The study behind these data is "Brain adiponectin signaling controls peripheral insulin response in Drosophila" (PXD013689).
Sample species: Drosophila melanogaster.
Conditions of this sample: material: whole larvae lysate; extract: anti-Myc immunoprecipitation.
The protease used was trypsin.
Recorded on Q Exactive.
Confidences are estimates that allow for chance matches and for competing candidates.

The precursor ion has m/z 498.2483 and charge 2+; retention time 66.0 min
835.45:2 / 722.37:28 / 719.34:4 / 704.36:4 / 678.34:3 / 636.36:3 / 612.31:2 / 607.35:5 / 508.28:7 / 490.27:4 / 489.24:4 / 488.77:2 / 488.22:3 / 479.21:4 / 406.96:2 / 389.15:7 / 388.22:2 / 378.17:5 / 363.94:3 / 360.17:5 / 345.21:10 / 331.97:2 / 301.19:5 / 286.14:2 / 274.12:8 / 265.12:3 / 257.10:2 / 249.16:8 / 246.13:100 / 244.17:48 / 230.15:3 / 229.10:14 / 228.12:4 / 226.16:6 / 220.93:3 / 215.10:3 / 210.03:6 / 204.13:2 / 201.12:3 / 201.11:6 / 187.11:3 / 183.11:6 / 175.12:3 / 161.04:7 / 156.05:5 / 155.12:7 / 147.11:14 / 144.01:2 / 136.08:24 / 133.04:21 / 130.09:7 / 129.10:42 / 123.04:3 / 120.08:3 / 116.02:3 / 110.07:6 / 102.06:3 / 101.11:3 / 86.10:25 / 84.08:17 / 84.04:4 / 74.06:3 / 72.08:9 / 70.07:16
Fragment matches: 246.13 a2, 244.17 y2, 129.10 y1-18, 722.37 y6, 86.10 immonium L/I, 136.08 immonium Y, 133.04 a1, 84.08 immonium K-17, 70.07 immonium P, 147.11 y1, 345.21 y3, 72.08 immonium V, 274.12 b2, 389.15 b3, 508.28 y4, 130.09 y1-17, 226.16 y2-18, 378.17 int. DVY, 607.35 y5, 490.27 y4-18, 704.36 y6-18, 479.21 int. DVYT, 489.24 p-18^2, 265.12 int. YT, 187.11 int. DV-28, 101.11 immonium K, 215.10 int. DV, 74.06 immonium T, 488.22 b4, 835.45 y7
Best match: C(cam)IDVYTPK - firm
Elemental formula: C44H70N10O14S | Matched intensity: 76% | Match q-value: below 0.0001 | Observed mass: 994.482 Da